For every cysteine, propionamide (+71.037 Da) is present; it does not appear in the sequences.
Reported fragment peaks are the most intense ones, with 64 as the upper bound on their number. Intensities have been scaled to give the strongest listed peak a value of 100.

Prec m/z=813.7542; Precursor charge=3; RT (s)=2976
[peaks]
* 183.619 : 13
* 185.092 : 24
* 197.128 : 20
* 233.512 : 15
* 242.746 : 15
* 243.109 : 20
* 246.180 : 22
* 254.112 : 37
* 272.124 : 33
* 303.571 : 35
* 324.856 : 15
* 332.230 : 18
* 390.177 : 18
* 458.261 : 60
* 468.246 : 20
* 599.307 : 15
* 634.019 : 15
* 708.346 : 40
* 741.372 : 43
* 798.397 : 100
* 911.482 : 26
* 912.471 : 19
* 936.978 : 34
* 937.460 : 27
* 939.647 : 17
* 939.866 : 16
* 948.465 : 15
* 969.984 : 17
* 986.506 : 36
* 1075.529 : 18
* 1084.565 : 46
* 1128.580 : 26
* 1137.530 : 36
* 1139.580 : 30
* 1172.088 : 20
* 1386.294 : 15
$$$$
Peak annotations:
  798.397 y8
  458.261 y4
  1084.565 y21++
  741.372 y7
  708.346 b14++
  254.112 b3-H2O
  986.506 b10
  936.978 y18++
  272.124 b3
  1139.580 y11
  911.482 y9
  185.092 b2
  246.180 y2
  468.246 b5
  197.128 internal-PV
Match: PSSPVVGPQHNTVDILGPGEPDVK (secure, 99%)
Mods: none
Monoisotopic mass: 2438.2442 Da
Order taken from the database: P1-S2, P4-V5, G7-H10, N11-V13, P18-E20, P21-D22, V23-K24

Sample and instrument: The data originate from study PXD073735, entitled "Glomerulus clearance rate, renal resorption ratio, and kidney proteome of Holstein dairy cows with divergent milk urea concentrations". Sample from Bos taurus. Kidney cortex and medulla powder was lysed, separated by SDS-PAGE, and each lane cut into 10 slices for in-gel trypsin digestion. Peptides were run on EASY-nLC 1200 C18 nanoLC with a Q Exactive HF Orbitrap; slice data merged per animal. Recorded for this sample: strain: German Holstein; material: kidney cortex and medulla; medium: total mixed ration, 15% crude protein. Digestion: trypsin. For these measurements the instrument was Q Exactive HF.